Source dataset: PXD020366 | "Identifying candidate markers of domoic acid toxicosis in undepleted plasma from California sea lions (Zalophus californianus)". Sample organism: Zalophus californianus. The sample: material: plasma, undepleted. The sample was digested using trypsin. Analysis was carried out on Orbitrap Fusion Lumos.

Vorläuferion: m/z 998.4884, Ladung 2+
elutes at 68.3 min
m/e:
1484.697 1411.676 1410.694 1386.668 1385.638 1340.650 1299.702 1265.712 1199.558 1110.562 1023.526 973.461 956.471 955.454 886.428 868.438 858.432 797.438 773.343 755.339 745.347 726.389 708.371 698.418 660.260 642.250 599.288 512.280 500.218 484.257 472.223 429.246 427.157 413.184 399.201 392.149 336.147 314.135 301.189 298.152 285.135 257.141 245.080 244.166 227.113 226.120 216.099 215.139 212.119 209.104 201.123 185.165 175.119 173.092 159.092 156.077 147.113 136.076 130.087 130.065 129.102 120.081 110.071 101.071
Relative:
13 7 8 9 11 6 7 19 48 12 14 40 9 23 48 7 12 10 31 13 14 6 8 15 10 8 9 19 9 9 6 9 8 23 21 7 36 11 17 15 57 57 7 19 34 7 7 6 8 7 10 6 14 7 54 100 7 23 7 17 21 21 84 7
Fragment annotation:
110.07  H immonium
120.08  F immonium
156.08  y1
159.09  W immonium
173.09  internal TA
201.12  internal IS
209.10  y2-H2O
215.14  internal TL
216.10  internal GGT
227.11  y2
257.14  a2
285.14  b2
298.15  y3
314.14  internal SPE
399.20  y4
413.18  internal PEW
427.16  b3-H2O
500.22  internal SPEW
512.28  y5
642.25  b6-H2O
660.26  b6
726.39  internal PEWVLT
745.35  a7
755.34  b7-H2O
773.34  b7
797.44  y7
858.43  a8
886.43  b8
955.45  b9-H2O
973.46  b9
1023.53  y9
1110.56  y10
1199.56  b11
1385.64  b12
1484.70  b13
Top hit: HFC(cam)GGTLISPEWVLTAAH
Confidence in the match: very high
Modifications: carbamidomethylation on C3
Formula: C91H134N24O25S
Theoretical neutral mass: 1994.9673 Da
Precursor error: -2.5 ppm
Intensity explained: 72%
Protein match: Plasminogen (PLG, A0A6J2DWR4)
Measured neutral mass: 1994.962 Da
Cleavage: one end was not made by the enzyme
Order taken from the database: H1-F2, C3-T6, P10-E11